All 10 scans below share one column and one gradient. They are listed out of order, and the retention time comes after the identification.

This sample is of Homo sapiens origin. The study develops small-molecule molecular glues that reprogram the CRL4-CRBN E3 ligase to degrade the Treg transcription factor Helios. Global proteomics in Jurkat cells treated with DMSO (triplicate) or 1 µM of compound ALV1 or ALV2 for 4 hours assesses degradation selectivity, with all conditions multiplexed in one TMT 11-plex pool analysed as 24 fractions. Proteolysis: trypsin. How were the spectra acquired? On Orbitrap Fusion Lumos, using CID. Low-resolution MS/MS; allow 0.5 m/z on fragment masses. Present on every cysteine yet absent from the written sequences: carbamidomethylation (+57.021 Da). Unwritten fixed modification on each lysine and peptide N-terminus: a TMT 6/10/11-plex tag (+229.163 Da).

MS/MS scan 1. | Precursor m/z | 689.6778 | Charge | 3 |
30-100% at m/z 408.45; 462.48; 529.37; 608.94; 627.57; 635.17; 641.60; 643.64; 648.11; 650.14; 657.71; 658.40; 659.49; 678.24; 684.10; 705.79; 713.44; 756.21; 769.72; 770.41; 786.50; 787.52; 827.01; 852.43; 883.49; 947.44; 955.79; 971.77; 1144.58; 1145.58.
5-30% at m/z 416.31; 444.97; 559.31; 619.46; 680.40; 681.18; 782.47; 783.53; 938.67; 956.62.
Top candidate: LEYFSCDHQELLQR
Estimated confidence: 0.99
Marked peaks: 416.31 = y3, 462.48 = y7^2, 529.37 = y4, 641.60 = b8^2, 643.64 = y10^2, 658.40 = y5, 705.79 = b9^2, 769.72 = b10^2, 782.47 = b4, 786.50 = y6, 787.52 = y6+i, 947.44 = b13^2, 1144.58 = b7
Elution time: 96.8 minutes

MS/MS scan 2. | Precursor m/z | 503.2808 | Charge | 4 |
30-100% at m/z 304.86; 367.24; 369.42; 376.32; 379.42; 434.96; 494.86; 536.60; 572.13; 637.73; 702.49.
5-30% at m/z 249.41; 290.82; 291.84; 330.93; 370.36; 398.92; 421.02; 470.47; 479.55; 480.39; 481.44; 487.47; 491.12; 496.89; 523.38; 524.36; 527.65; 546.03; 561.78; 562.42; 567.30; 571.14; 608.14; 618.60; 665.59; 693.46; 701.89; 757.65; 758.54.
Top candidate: HLQEMANSLPHFK
Estimated confidence: 0.99
Marked peaks: 304.86 = b3^2, 330.93 = y3^2, 367.24 = b1, 369.42 = b4^2, 376.32 = y1, 379.42 = y4^2, 434.96 = b5^2, 470.47 = b6^2 or y6-18^2, 479.55 = y6^2, 480.39 = b2, 523.38 = y2, 524.36 = y2+i, 536.60 = y7^2, 561.78 = b8-18^2, 572.13 = y8^2, 637.73 = y9^2, 701.89 = y10^2
Elution time: 92.4 minutes

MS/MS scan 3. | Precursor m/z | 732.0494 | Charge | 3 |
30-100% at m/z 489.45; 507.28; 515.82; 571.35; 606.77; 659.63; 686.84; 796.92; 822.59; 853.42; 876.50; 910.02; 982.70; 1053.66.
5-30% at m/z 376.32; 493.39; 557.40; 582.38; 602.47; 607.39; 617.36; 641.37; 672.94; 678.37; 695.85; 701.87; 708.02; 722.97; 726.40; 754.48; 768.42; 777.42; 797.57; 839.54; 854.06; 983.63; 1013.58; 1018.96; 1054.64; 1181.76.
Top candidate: CNICVHQACYGILK
Estimated confidence: 0.99
Marked peaks: 376.32 = y1, 489.45 = y2, 507.28 = b6^2, 571.35 = b7^2, 602.47 = y3, 606.77 = b8^2, 617.36 = b3, 659.63 = y4, 686.84 = b9^2, 726.40 = precursor-18^3, 768.42 = b10^2, 777.42 = b4, 796.92 = b11^2, 822.59 = y5, 853.42 = b12^2, 876.50 = b5, 910.02 = b13^2, 982.70 = y6, 983.63 = y6+i, 1013.58 = b6, 1053.66 = y7, 1054.64 = y7+i, 1181.76 = y8
Elution time: 84.8 minutes

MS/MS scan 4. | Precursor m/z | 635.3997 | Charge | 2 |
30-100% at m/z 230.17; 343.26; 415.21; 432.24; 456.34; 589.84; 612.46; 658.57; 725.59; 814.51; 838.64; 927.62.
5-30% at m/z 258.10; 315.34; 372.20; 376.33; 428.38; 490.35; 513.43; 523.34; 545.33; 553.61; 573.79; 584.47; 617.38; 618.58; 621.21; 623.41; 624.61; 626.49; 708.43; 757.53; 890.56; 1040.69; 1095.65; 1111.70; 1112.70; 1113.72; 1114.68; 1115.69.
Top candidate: LLGVLIPCR
Estimated confidence: 0.99
Marked peaks: 315.34 = a1, 343.26 = b1, 415.21 = y3-17, 428.38 = a2, 432.24 = y3, 456.34 = b2, 513.43 = b3, 545.33 = y4, 584.47 = a4, 612.46 = b4, 626.49 = precursor-18^2, 658.57 = y5, 725.59 = b5, 757.53 = y6, 814.51 = y7, 838.64 = b6, 927.62 = y8, 1095.65 = b8
Elution time: 169.8 minutes

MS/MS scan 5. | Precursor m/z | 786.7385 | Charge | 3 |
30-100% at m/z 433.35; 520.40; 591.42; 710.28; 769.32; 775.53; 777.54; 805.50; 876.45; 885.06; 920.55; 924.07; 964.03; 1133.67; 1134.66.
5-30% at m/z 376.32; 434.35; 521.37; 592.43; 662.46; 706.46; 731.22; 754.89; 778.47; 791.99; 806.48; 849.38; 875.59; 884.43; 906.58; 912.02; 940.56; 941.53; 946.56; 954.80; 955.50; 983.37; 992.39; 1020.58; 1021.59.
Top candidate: FDDVVTNLGNNYDAASGK
Estimated confidence: 0.99
Marked peaks: 376.32 = y1, 433.35 = y2, 434.35 = y2+i, 520.40 = y3, 521.37 = y3+i, 591.42 = y4, 592.43 = y4+i, 662.46 = y5, 706.46 = b4, 710.28 = b11^2, 777.54 = y6 or y13^2, 805.50 = b5, 806.48 = b5+i, 849.38 = b13^2, 875.59 = b14-18^2, 876.45 = y15^2, 884.43 = b14^2, 906.58 = b6, 940.56 = y7, 941.53 = y7+i, 1020.58 = b7, 1021.59 = b7+i, 1133.67 = b8
Elution time: 134.3 minutes

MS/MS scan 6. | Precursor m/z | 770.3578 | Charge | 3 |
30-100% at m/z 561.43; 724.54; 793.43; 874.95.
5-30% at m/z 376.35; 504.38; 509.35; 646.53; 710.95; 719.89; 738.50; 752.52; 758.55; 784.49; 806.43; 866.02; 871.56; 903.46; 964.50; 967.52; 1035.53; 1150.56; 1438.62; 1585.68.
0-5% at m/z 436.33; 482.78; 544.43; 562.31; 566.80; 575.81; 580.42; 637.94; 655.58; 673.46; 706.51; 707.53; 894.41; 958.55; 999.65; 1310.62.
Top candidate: ATEDCGTADCQFYGQK
Estimated confidence: 0.99
Marked peaks: 376.35 = y1, 436.33 = y5^2, 482.78 = b7^2, 504.38 = y2, 509.35 = b8-18^2, 544.43 = y3-17, 561.43 = y3, 562.31 = y3+i, 566.80 = b9-18^2, 575.81 = b9^2, 580.42 = y7^2, 637.94 = y8^2, 646.53 = b4, 673.46 = y9^2, 706.51 = y4-18, 710.95 = b11-18^2, 719.89 = b11^2, 724.54 = y4, 752.52 = y11^2, 784.49 = b12-18^2, 793.43 = b12^2, 806.43 = b5, 866.02 = b13-18^2, 871.56 = y5, 874.95 = b13^2, 894.41 = b14-18^2, 903.46 = b14^2, 958.55 = b15-18^2, 964.50 = b7, 967.52 = b15^2, 999.65 = y6, 1035.53 = b8, 1150.56 = b9, 1310.62 = b10, 1438.62 = b11, 1585.68 = b12
Elution time: 48.4 minutes

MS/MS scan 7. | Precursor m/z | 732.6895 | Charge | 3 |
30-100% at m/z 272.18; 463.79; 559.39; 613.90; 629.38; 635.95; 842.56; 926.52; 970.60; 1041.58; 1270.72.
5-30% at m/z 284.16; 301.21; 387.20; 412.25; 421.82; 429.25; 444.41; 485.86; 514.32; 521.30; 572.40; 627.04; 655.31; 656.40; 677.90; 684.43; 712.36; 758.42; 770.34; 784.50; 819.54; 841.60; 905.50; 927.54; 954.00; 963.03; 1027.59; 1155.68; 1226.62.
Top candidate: TLDPWQGQDPAEGGQDPR
Estimated confidence: 0.99
Marked peaks: 272.18 = y2, 387.20 = y3, 421.82 = b5^2, 444.41 = b2, 463.79 = y9^2, 485.86 = b6^2, 514.32 = b7^2, 521.30 = y10^2, 559.39 = b3, 572.40 = y5, 613.90 = y12^2, 627.04 = b9-18^2, 629.38 = y6, 635.95 = b9^2, 677.90 = y13^2, 684.43 = b10^2, 758.42 = y7, 784.50 = b12^2, 819.54 = y15^2, 841.60 = b14^2, 842.56 = b5, 905.50 = b15^2, 926.52 = y9, 927.54 = y9+i, 954.00 = b16-18^2, 963.03 = b16^2, 970.60 = b6, 1027.59 = b7, 1041.58 = y10, 1155.68 = b8, 1226.62 = y12, 1270.72 = b9
Elution time: 77.5 minutes

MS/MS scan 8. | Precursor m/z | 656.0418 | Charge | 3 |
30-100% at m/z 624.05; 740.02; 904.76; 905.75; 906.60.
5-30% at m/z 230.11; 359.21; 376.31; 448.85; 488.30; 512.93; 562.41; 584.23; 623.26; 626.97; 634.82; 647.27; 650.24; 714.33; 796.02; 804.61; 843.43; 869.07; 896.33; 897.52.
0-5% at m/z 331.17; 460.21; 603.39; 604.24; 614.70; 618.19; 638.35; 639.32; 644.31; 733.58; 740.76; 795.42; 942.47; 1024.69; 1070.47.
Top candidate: EEPEEVQYKK
Estimated confidence: 0.99
Marked peaks: 331.17 = a1, 376.31 = y1, 448.85 = y3^2, 460.21 = a2, 488.30 = b2, 512.93 = y4^2, 562.41 = y5^2, 626.97 = y6^2, 714.33 = b4, 733.58 = y2, 740.02 = y8^2, 796.02 = b9^2, 804.61 = y9^2, 843.43 = b5, 942.47 = b6, 1024.69 = y4, 1070.47 = b7
Elution time: 38.5 minutes

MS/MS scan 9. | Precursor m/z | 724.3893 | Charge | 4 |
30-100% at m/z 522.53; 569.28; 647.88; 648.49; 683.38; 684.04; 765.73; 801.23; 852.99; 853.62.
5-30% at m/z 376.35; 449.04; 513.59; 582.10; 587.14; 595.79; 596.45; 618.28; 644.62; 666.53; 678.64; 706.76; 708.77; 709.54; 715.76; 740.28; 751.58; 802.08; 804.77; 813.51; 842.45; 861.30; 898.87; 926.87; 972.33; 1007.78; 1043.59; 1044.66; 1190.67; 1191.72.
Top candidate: HWLFTEFPELAPSQNQNHLK
Estimated confidence: 0.99
Marked peaks: 376.35 = y1, 522.53 = b6^2, 569.28 = y13^3, 595.79 = b7^2, 618.28 = y14^3, 644.62 = b8^2, 647.88 = y9^2, 666.53 = b3, 683.38 = y10^2, 708.77 = b9^2, 740.28 = y11^2 or y4, 765.73 = b10^2, 801.23 = b11^2, 804.77 = y12^2, 813.51 = b4, 852.99 = y13^2, 926.87 = y14^2, 1043.59 = b6, 1044.66 = b6+i, 1190.67 = b7
Elution time: 186.8 minutes

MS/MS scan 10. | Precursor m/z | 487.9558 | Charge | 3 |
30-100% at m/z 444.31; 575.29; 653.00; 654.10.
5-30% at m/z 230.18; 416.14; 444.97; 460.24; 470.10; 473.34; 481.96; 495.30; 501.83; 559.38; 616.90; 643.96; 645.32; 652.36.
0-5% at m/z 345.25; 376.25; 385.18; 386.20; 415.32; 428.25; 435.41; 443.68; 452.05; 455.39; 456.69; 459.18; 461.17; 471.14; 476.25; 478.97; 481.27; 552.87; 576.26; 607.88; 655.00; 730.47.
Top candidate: DDDGKPK
Estimated confidence: 0.99
Marked peaks: 345.25 = b1, 376.25 = y1, 416.14 = y3^2, 444.31 = y4^2, 455.39 = y2-18, 460.24 = b2, 461.17 = b2+i, 473.34 = y2, 495.30 = b5^2, 501.83 = y5^2, 559.38 = y6^2, 575.29 = b3, 576.26 = b3+i
Elution time: 14.6 minutes